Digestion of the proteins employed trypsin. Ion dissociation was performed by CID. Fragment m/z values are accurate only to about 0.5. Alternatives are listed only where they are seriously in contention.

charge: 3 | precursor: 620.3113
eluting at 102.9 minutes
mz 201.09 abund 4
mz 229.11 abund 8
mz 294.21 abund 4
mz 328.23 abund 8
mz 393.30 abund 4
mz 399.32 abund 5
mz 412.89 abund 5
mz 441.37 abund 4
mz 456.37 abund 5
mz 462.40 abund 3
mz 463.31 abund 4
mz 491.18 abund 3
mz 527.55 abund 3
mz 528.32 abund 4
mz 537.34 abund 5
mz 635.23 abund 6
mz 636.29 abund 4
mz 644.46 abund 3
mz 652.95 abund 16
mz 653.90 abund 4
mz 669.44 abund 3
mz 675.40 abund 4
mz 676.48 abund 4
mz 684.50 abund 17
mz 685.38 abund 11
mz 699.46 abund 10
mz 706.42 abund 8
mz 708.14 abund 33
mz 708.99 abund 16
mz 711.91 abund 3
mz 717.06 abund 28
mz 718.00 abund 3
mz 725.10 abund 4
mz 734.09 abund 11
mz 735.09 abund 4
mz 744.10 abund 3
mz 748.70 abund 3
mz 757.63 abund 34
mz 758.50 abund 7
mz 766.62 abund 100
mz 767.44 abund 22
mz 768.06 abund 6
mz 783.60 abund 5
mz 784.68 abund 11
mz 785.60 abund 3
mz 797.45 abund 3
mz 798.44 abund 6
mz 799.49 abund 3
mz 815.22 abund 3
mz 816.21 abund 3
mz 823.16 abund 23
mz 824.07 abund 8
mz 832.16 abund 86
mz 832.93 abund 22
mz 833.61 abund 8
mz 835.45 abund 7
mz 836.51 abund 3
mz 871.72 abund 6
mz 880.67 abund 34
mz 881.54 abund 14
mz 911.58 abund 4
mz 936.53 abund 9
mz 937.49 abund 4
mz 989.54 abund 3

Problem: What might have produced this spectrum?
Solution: VPMVQC(cam)AHTEALEVFK - 99%

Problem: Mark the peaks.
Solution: 766.62 y13++ | 832.16 y14++ | 757.63 y13-H2O++ | 880.67 y15++ | 708.14 y12-H2O++ | 717.06 y12++ | 823.16 y14-H2O++ | 652.95 y11++ | 734.09 b13++ | 936.53 y8 | 328.23 b3 | 706.42 y6 | 835.45 y7 | 783.60 b14++ | 294.21 y2 | 937.49 y8 13C | 393.30 y3 | 669.44 b12++ | 462.40 b8++ | 836.51 y7 13C

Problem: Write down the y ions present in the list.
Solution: y2, y3, y6, y7, y8, y11, y12, y13, y14 and y15.

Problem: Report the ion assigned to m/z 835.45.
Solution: The signal at m/z 835.45 corresponds to y7, namely the last 7 residues (EALEVFK), charge 1+.